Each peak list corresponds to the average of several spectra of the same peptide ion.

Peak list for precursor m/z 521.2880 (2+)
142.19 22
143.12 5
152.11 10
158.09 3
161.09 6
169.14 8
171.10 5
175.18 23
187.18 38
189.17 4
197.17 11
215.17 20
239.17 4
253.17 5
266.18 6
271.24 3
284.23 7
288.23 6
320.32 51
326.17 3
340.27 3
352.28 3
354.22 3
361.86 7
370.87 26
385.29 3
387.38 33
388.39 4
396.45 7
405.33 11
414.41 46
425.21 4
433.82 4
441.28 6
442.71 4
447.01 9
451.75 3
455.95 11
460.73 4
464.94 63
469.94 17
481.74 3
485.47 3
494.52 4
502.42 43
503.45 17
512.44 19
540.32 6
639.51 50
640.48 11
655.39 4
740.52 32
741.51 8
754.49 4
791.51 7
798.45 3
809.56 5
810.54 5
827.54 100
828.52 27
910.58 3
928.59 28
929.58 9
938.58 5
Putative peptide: LTSTHDVLR (confident)
Elemental formula: C44H76N14O15; Monoisotopic mass: 1040.5615 Da; Bond coverage: 8 of 8
Peak labels:
142.19 22 n/a
143.12 5 n/a
152.11 10 n/a
158.09 3 y1-NH3
161.09 6 n/a
169.14 8 n/a
171.10 5 n/a
175.18 23 y1
187.18 38 a2
189.17 4 n/a
197.17 11 b2-H2O
215.17 20 b2
239.17 4 n/a
253.17 5 n/a
266.18 6 n/a
271.24 3 y2-NH3
284.23 7 b3-H2O
288.23 6 y2
320.32 51 y5²⁺
326.17 3 n/a
340.27 3 n/a
352.28 3 n/a
354.22 3 n/a
361.86 7 n/a
370.87 26 y6²⁺
385.29 3 b4-H2O
387.38 33 y3
388.39 4 y3 iso1
396.45 7 n/a
405.33 11 y7-H2O²⁺
414.41 46 y7²⁺
425.21 4 n/a
433.82 4 n/a
441.28 6 n/a
442.71 4 n/a
447.01 9 n/a
451.75 3 n/a
455.95 11 y8-H2O²⁺
460.73 4 n/a
464.94 63 y8²⁺
469.94 17 n/a
481.74 3 n/a
485.47 3 n/a
494.52 4 n/a
502.42 43 y4
503.45 17 y4 iso1
512.44 19 prec-H2O²⁺
540.32 6 b5
639.51 50 y5
640.48 11 y5 iso1
655.39 4 b6
740.52 32 y6
741.51 8 y6 iso1
754.49 4 b7
791.51 7 n/a
798.45 3 n/a
809.56 5 y7-H2O
810.54 5 n/a
827.54 100 y7
828.52 27 y7 iso1
910.58 3 y8-H2O
928.59 28 y8
929.58 9 y8 iso1
938.58 5 n/a

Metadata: Organism: Zea mays. How were the ions fragmented? By HCD. Low-resolution MS/MS; allow 0.5 m/z on fragment masses.